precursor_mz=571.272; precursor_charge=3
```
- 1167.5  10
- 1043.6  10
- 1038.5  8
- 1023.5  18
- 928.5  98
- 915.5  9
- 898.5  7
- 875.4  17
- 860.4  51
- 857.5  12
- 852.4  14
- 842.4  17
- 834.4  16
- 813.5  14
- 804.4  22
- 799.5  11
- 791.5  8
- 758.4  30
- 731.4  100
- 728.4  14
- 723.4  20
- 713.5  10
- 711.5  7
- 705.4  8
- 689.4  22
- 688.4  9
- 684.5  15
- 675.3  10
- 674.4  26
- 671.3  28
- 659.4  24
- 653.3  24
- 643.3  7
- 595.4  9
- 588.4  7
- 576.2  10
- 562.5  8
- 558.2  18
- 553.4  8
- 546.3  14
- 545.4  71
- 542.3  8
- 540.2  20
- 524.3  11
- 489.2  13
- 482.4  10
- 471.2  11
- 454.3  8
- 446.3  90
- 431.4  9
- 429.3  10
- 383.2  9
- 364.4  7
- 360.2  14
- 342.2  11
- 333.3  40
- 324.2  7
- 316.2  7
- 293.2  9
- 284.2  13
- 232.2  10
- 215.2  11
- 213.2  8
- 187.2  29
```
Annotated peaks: {"232.2": "y2 +GR", "333.3": "y3 +T", "446.3": "y4 +L", "545.4": "y5 +V", "674.4": "y6 +E", "731.4": "y7 +G", "860.4": "y8 +E", "1023.5": "y9 +Y", "360.2": "b3 +ETE", "489.2": "b4 +E", "576.2": "b5 +S", "689.4": "b6 +L", "852.4": "b7 +Y", "1038.5": "b9 +EG", "1167.5": "b10 +E", "215.2": "y2-NH3", "316.2": "y3-NH3", "429.3": "y4-NH3", "713.5": "y7-H2O", "842.4": "y8-H2O", "213.2": "b2-H2O", "342.2": "b3-H2O", "471.2": "b4-H2O", "558.2": "b5-H2O", "671.3": "b6-H2O", "834.4": "b7-H2O", "482.4": "b8-H2O++", "546.3": "y5 M+1", "675.3": "y6 M+1"}
Sequence: ETEESLYEGEVLTGR
Assignment confidence: high, 99%
Chemical formula: C72H114N18O30
Theoretical neutral mass: 1710.7948 Da
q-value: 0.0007
Neutral mass: 1710.794 Da
Order not shown by the fragments: E1-E3, G14-R15

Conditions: Conditions of this sample: run type: fraction series; organism: Candidatus Nanohaloarchaeum antarcticus with Halorubrum lacusprofundi (enrichment co-culture); material: cells (whole cell protein extract); extract: SDS-PAGE gel slice, in-gel trypsin digest; fraction: gel slice below 52 kDa. Enzyme used for proteolysis: trypsin. The mass spectrometer was Orbitrap Fusion Lumos. Low-resolution MS/MS; allow 0.5 m/z on fragment masses.